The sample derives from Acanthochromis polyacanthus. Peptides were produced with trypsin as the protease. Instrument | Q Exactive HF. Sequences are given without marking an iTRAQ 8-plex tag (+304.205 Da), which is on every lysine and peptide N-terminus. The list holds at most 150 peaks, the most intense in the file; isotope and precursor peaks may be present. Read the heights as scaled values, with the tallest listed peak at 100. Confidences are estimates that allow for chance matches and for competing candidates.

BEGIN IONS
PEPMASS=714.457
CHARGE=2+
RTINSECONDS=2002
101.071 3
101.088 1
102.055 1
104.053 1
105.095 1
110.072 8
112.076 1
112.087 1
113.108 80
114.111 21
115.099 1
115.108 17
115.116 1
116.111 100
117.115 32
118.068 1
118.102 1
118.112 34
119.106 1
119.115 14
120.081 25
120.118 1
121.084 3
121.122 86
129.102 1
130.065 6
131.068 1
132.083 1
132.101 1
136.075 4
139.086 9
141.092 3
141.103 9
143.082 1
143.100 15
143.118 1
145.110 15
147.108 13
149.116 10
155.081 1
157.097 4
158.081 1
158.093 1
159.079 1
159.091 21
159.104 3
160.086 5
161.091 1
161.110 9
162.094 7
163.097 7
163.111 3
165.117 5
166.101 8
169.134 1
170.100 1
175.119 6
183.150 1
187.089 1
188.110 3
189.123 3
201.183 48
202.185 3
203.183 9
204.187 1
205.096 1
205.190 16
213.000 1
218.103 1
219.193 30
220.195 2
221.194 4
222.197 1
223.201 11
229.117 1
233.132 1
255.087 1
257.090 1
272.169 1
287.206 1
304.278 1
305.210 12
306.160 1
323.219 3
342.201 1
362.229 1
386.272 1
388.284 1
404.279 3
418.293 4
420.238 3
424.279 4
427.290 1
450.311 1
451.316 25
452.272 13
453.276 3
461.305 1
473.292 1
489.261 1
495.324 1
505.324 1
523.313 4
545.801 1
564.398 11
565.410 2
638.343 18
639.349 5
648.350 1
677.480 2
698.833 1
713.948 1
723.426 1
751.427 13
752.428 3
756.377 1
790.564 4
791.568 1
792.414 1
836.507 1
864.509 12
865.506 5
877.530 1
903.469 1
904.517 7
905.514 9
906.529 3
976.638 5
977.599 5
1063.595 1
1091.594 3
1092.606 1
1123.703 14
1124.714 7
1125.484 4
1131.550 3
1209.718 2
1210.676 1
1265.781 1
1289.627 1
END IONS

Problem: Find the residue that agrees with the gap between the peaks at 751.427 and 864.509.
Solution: Measured gap 113.082 versus residue mass 113.084: a match to leucine or isoleucine (L/I).

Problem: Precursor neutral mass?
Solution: 1426.899 Da, found by subtracting 1.00728 from the m/z and multiplying the difference by 2.

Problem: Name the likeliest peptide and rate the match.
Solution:
1. FADLILK [0.99]

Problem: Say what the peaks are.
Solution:
113.108: tag reporter
114.111: tag reporter
115.108: tag reporter
115.116: tag reporter
116.111: tag reporter
117.115: tag reporter
118.102: tag reporter
118.112: tag reporter
119.106: tag reporter
119.115: tag reporter
120.118: tag reporter
121.122: tag reporter
305.210: whole tag
424.279: a1+
451.316: y1+
452.272: b1+
453.276: b1+ 13C
495.324: a2+
523.313: b2+
564.398: y2+
638.343: b3+
639.349: b3+ 13C
677.480: y3+
723.426: a4+
751.427: b4+
752.428: b4+ 13C
790.564: y4+
791.568: y4+ 13C
864.509: b5+
865.506: b5+ 13C
976.638: y6+
977.599: b6+

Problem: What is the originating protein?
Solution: Cadherin domain-containing protein (A0A3Q1GWS7), residues 171 to 177.